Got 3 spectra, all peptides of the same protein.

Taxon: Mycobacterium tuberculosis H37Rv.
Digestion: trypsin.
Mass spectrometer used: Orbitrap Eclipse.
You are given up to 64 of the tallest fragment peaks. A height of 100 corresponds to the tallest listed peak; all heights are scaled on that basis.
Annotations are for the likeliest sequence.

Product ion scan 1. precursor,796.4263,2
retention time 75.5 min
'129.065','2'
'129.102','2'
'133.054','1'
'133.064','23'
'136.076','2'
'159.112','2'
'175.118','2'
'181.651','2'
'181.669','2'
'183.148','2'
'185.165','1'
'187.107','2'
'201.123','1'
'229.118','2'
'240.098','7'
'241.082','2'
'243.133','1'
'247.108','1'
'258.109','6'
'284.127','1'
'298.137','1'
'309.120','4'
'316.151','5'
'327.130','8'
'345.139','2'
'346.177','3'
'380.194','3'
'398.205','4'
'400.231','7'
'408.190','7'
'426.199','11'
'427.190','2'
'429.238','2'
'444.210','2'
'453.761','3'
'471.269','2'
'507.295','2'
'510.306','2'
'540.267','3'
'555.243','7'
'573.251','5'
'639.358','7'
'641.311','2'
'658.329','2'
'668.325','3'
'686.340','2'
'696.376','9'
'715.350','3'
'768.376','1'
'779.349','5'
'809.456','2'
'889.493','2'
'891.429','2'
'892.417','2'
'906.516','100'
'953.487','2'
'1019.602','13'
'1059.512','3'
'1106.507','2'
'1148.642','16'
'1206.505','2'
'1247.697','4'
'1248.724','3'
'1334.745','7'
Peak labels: y9 906.516; y11 1148.642; y10 1019.602; b4-H2O 426.199; y7 696.376; b3-H2O 327.130; b2-H2O 240.098; y6 639.358; b5-H2O 555.243; y3 400.231; y13 1334.745; b2 258.109; int(SVE) 316.151; b5 573.251; y12 1247.697; y9^2 453.761; b6-H2O 668.325; y1 175.118; b6 686.340; b2-NH3 241.082; b9 953.487; int(PLGPAA) 507.295; y8 809.456; b4 444.210; int(SV) 187.107; b4-NH3 427.190; y4 471.269; b3 345.139; int(SVEI) 429.238; int(SV-CO) 159.112; y9-NH3 889.493; int(VE) 229.118; y10^2 510.306; int(EI) 243.133; int(SVE-H2O) 298.137; int(VE-CO) 201.123
Sequence: EQSVEIPLGPAAPQR
Match probability: 99%

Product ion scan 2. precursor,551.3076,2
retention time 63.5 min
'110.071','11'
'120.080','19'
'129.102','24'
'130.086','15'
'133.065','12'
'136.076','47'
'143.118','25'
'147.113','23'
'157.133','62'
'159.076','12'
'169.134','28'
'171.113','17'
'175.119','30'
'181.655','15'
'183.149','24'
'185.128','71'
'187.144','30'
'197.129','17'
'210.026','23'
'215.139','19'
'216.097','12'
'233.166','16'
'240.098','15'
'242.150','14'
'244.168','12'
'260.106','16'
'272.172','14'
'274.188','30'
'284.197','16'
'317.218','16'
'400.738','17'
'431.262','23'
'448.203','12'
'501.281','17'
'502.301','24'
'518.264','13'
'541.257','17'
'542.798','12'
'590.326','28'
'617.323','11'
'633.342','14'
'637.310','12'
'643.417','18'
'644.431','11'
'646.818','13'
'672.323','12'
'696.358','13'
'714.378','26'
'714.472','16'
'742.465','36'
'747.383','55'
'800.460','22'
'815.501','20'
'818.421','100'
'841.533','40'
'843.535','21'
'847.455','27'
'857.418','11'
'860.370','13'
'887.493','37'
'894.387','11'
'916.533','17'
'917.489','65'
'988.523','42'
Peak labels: y8 818.421; b2 185.128; y9 917.489; a2 157.133; y7 747.383; y10 988.523; y5 502.301; y1-H2O 129.102; y4 431.262; y1 147.113; b3 284.197; y3 317.218; y1-NH3 130.086; y6 633.342; int(AVA) 242.150; prec-NH3^2 542.798
Sequence: IAVANMANAVK
Match probability: 99%

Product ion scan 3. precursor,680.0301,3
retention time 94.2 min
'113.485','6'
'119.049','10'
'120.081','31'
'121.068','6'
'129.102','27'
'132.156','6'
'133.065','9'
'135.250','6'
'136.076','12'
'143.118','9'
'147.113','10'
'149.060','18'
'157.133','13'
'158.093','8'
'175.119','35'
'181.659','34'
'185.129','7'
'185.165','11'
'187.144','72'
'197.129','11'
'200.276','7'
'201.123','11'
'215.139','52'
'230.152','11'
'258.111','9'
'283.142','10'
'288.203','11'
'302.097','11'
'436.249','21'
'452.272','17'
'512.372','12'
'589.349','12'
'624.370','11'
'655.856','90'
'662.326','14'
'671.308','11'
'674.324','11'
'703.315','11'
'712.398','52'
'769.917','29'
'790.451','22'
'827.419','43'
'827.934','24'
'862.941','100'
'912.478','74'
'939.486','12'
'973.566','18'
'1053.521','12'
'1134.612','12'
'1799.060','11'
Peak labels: y15^2 862.941; y11^2 655.856; y16^2 912.478; a2 187.144; b2 215.139; y12^2 712.398; b15^2 827.419; y1 175.119; y13^2 769.917; y7^2 436.249; y2 288.203; int(ADD) 302.097; b2-H2O 197.129; y1-NH3 158.093
Sequence: TLVADDIPLNDGC[+57.0215]LRPLR
Match probability: 99%

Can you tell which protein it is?
Probable 5-oxoprolinase OplA (5-oxo-L-prolinase) (Pyroglutamase) (5-OPASE) (oplA, P95223).

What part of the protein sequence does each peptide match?
IAVANMANAVK (420-430), EQSVEIPLGPAAPQR (492-506), TLVADDIPLNDGCLRPLR (986-1003).

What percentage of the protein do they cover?
That is 44 of 1209 residues, so 4%.